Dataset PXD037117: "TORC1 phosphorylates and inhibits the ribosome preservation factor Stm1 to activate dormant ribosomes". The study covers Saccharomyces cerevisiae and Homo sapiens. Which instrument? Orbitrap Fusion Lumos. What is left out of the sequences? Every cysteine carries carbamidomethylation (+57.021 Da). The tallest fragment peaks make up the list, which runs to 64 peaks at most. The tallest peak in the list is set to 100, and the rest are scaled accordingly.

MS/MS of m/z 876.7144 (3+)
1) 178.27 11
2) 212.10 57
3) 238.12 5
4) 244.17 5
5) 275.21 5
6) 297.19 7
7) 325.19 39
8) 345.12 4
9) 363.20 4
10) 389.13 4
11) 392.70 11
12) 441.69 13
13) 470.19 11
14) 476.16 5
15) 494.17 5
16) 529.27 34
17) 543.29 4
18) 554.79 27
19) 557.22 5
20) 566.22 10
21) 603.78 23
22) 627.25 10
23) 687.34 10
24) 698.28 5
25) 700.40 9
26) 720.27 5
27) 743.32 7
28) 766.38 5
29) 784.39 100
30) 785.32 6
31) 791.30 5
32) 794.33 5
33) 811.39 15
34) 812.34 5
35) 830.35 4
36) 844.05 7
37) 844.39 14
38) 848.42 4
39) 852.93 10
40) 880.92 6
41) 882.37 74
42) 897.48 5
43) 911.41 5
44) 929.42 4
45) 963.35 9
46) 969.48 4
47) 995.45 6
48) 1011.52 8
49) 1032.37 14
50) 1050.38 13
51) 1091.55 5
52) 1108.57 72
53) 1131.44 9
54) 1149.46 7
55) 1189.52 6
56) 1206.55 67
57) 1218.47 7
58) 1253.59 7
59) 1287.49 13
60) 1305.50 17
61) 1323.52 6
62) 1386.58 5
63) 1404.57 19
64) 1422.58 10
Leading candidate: MGMSSPEAGDSVSSVPNLPSAPS(ph)STR - 80%; MGMSSPEAGDSVSSVPNLPSAPSS(ph)TR - 10%; MGMSSPEAGDSVSSVPNLPSAPSST(ph)R - 5%
Same sequence; the site is what is uncertain.
Observed mass: 2627.121 Da
Peaks accounted for (first sequence): {"363.20": "y3", "627.25": "y5", "698.28": "y6", "785.32": "y7", "882.37": "y8", "441.69": "y8^2+", "995.45": "y9", "1206.55": "y11", "603.78": "y11^2+", "494.17": "b5", "720.27": "b7", "791.30": "b8", "963.35": "b10", "1050.38": "b11", "1149.46": "b12", "1323.52": "b14", "1422.58": "b15", "529.27": "y5-H3PO4", "687.34": "y7-H3PO4", "784.39": "y8-H3PO4", "392.70": "y8-H3PO4^2+", "897.48": "y9-H3PO4", "1011.52": "y10-H3PO4", "1108.57": "y11-H3PO4", "1189.52": "y11-NH3", "554.79": "y11-H3PO4^2+", "389.13": "b4-H2O", "476.16": "b5-H2O", "1032.37": "b11-H2O", "1131.44": "b12-H2O", "1218.47": "b13-H2O", "1305.50": "b14-H2O", "1404.57": "b15-H2O", "844.05": "prec-H3PO4^3+", "212.10": "PN internal", "325.19": "PNL internal", "470.19": "PEAGD internal", "557.22": "PEAGDS internal", "844.39": "prec-H3PO4^3+ 13C"}